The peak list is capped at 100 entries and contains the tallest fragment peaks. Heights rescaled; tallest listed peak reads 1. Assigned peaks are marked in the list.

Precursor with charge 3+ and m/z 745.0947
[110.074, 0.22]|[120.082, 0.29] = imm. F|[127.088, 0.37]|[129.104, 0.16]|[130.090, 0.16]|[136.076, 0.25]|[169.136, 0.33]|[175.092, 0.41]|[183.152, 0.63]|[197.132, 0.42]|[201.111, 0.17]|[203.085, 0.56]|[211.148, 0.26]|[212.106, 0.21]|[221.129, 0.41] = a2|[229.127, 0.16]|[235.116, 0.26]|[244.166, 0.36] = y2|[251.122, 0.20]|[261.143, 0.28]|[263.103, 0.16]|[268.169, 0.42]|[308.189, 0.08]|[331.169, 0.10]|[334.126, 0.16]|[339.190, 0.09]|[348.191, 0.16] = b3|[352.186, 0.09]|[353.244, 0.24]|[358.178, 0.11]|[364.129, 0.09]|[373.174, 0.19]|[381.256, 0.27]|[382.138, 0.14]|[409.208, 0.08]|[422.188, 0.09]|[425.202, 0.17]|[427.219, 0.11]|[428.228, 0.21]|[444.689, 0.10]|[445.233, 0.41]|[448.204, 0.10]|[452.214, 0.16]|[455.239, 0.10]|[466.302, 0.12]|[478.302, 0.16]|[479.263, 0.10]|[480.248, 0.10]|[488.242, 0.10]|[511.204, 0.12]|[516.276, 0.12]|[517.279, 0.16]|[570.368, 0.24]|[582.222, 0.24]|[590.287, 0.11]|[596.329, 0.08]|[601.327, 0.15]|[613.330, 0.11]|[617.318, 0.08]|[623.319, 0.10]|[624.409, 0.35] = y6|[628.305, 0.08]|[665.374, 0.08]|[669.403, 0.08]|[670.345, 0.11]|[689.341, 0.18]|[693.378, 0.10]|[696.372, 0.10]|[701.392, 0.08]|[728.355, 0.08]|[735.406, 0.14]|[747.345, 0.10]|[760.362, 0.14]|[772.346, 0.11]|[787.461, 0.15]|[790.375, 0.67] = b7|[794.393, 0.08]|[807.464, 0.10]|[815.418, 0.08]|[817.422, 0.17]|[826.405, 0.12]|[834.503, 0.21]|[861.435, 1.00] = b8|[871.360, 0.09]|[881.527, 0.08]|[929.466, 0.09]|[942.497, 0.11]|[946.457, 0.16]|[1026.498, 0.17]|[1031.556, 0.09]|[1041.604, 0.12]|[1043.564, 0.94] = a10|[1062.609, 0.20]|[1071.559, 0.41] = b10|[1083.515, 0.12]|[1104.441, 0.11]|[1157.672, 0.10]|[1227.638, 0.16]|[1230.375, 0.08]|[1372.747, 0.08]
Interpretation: TFVNRGDAPILAGSPLPVALPK (good)
Mods: none
Chemical formula: C103H169N27O28
Error: -0.3 ppm
Measured neutral mass: 2232.262 Da
Order taken from the database: T1-V3, N4-D7, P9-I10, L11-L16, P17-L20, P21-K22

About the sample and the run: The sample was obtained from Corynebacterium glutamicum ATCC 13032. Recorded for this sample: strain: ATCC 13032; genotype: wild type; material: cells; medium: glucose minimal medium; time: late exponential phase; treatment: regular iron; dose: 36 µM iron. Digest: trypsin. Spectra from TripleTOF 6600.